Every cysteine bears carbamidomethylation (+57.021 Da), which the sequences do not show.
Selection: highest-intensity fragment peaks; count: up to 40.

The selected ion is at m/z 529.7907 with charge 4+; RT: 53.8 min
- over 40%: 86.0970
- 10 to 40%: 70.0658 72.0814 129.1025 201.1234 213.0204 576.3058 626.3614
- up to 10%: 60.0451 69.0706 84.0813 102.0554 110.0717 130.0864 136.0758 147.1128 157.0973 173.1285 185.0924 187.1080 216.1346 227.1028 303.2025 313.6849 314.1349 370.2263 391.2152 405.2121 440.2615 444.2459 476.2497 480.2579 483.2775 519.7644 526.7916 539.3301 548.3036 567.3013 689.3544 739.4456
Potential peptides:
1. ISKDIDHGVVSPELSVHGVK | 0.99
Modified residues: none | Elemental formula: C93H154N26O30 | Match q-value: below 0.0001 | From protein: Glucose-methanol-choline oxidoreductase (CNAG_05258, J9VS38) | Residues: 524-543 | Taxon: Cryptococcus neoformans | Observed mass: 2115.134 Da | Order not shown by the fragments: I1-S2, K3-D4, I5-H7, G8-V10, P12-E13, G18-V19
Annotation:
| m/z | ion |
|---|---|
| 147.11 | y1+ |
| 303.20 | y3+ |
| 440.26 | y4+ |
| 539.33 | y5+ |
| 626.36 | y6+ |
| 313.68 | y6++ |
| 739.45 | y7+ |
| 370.23 | y7++ |
| 483.28 | y9++ |
| 526.79 | y10++ |
| 201.12 | b2+ |
| 444.25 | b4+ |
| 405.21 | b7++ |
| 576.31 | b11++ |
| 689.35 | b13++ |
| 129.10 | y1-H2O+ |
| 130.09 | y1-NH3+ |
| 567.30 | b11-H2O++ |
| 173.13 | a2+ |
| 157.10 | internal GV |
| 185.09 | internal SP |
| 187.11 | internal VS |
| 216.13 | internal SK |
| 227.10 | internal PE |
| 314.13 | internal SPE |
| 60.05 | S immonium |
| 70.07 | P immonium |
| 72.08 | V immonium |
| 84.08 | K-NH3 immonium |
| 86.10 | L/I immonium |
| 102.06 | E immonium |
| 110.07 | H immonium |

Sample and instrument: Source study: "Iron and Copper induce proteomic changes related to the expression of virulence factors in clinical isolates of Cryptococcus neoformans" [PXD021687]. Material from Cryptococcus neoformans VNI was analysed. Sample conditions: strain: clinical isolate 2807 (VNI); material: cytoplasmic protein extract of yeast cells; medium: minimal medium. Digestion protease: trypsin. Source instrument: Q Exactive HF.